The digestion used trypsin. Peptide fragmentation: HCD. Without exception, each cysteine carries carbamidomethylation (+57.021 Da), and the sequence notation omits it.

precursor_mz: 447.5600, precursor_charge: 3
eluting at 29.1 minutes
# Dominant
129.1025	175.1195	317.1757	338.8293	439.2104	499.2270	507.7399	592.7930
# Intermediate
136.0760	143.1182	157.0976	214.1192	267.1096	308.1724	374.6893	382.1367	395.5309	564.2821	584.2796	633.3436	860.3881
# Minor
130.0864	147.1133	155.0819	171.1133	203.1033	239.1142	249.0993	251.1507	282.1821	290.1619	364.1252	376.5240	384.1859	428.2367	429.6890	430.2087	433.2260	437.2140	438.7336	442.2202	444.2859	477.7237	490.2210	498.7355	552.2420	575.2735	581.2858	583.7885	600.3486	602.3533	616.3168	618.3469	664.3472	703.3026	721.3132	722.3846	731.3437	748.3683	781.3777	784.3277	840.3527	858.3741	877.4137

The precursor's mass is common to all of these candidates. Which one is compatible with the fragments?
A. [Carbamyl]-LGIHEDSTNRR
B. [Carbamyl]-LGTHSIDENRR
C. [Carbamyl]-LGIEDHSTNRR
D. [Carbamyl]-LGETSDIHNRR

Answer: A, [Carbamyl]-LGIHEDSTNRR. How many b and y ions match? 12 for A, 7 for B, 9 for C and 6 for D.

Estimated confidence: 99%
Ion assignments: 129.1025 a1, 143.1182 internal GI-CO, 157.0976 b1, 171.1133 internal GI, 175.1195 y1, 214.1192 b2, 239.1142 internal HE-CO, 249.0993 internal HE-H2O, 251.1507 internal IH, 267.1096 internal HE, 308.1724 y5-H2O^2, 317.1757 y5^2, 338.8293 y8^3, 364.1252 internal HED-H2O, 374.6893 y6^2, 376.5240 y9^3, 382.1367 internal HED, 395.5309 y10^3, 428.2367 y3-NH3, 430.2087 y7-H2O^2, 437.2140 internal GIHE, 439.2104 y7^2, 498.7355 y8-H2O^2, 499.2270 y8-NH3^2, 507.7399 y8^2, 564.2821 y9^2, 575.2735 b10-NH3^2, 584.2796 y10-NH3^2, 592.7930 y10^2, 616.3168 y5-NH3, 633.3436 y5, 731.3437 y6-NH3, 748.3683 y6, 860.3881 y7-NH3, 877.4137 y7